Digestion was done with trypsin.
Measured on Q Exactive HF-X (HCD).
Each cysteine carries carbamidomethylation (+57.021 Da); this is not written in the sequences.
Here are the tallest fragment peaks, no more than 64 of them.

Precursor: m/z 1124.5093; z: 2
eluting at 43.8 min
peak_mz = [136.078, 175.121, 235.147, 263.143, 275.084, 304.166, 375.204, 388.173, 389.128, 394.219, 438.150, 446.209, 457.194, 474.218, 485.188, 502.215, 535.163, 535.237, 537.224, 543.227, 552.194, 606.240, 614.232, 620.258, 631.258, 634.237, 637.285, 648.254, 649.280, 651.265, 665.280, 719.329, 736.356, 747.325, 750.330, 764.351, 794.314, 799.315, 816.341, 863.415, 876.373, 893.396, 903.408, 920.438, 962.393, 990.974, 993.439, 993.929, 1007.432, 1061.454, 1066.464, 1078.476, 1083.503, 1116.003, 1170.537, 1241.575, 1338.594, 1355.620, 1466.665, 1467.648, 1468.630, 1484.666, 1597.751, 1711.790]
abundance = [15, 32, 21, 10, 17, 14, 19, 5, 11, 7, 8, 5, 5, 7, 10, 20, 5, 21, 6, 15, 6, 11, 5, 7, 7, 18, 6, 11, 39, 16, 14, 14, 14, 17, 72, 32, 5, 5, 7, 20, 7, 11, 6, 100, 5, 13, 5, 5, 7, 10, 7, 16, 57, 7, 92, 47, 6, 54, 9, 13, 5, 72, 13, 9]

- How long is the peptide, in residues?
  20 amino acid residues.

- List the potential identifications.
  VYGGCNIENASYGLTNCAER
Estimated confidence: almost certain
Alternatives: none close

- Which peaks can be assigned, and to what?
  920.438 = y8+ | 1170.537 = y10+ | 1484.666 = y13+ | 750.330 = y6+ | 1083.503 = y9+ | 1355.620 = y12+ | 1241.575 = y11+ | 649.280 = y5+ | 764.351 = b7+ | 175.121 = y1+ | 535.237 = y4+ | 235.147 = a2+ | 863.415 = y7+ | 375.204 = y3+ | 634.237 = b6-NH3+ | 747.325 = b7-NH3+ | 275.084 = internal CN | 651.265 = b6+ | 1078.476 = b10+ | 136.078 = immonium Y | 736.356 = a7+ | 304.166 = y2+ | 1467.648 = y13-NH3+ | 1597.751 = y14+ | 389.128 = internal GGCN | 893.396 = b8+ | 1061.454 = b10-NH3+ | 263.143 = b2+ | 1466.665 = y13-H2O+ | 1711.790 = y15+ | 438.150 = internal YGGC | 1116.003 = prec-NH3++ | 876.373 = b8-NH3+ | 1007.432 = b9+ | 537.224 = b5+ | 1338.594 = y12-NH3+ | 903.408 = y8-NH3+ | 388.173 = internal CNI | 993.439 = y18++

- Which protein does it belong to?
  Cytidine deaminase (cdd, A0A1D2LUU6, Brochothrix thermosphacta), residues 37 to 56.

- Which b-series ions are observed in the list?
  b2, b5, b6, b7, b8, b9 and b10.